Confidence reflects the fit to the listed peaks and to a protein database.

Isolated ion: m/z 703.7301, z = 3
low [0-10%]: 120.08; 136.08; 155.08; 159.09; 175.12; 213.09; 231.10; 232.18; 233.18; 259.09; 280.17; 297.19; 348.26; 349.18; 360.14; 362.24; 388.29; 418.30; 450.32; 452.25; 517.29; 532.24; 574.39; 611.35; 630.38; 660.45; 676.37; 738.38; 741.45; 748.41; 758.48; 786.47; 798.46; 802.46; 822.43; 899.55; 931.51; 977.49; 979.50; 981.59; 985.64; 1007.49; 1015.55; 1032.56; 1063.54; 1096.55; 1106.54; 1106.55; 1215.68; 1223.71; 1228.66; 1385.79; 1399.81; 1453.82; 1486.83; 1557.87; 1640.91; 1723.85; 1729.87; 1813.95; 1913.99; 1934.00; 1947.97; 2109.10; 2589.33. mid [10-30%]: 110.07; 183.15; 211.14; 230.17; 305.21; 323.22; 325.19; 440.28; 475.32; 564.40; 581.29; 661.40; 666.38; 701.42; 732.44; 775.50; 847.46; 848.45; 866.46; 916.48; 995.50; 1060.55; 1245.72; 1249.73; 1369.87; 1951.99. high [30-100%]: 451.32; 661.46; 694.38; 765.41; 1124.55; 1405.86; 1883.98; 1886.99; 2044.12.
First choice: (+304.21)-M(+15.99)EIATEEPLNPIK(+304.21) (confidence 99%)
PTMs: a TMTpro tag on the N-terminus, oxidation on M1 and a TMTpro tag on K13
Elemental formula: C81[13C]14H159N17[15N]4O29S
Intensity explained: 44%
Bonds covered: 11 of 12
Source protein: inorganic diphosphatase (Ppa2, D4A830)
Organism: Rattus norvegicus
Peak assignments: {"cleaved tag": 305.21, "internal PLN": 325.19, "internal TEE": 360.14, "y1": 451.32, "b1": 452.25, "b2-CH4SO": 517.29, "y2": 564.40, "b2": 581.29, "b3-CH4SO": 630.38, "y3": 661.46, "a3": 666.38, "b3": 694.38, "b4-CH4SO": 701.42, "y4-NH3": 758.48, "b4": 765.41, "y4": 775.50, "b5-CH4SO": 802.46, "b5-H2O": 848.45, "b5": 866.46, "b6-CH4SO": 931.51, "b6-H2O": 977.49, "y6": 985.64, "b6": 995.50, "b7-CH4SO": 1060.55, "a7": 1096.55, "b7-H2O": 1106.54, "b7": 1124.55, "y12-NH3": 1640.91}

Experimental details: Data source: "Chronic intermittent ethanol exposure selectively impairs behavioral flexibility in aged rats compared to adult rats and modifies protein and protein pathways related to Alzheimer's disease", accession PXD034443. The sample originates from Rattus norvegicus. Protease for the digest: trypsin. MS/MS acquired on Q Exactive HF.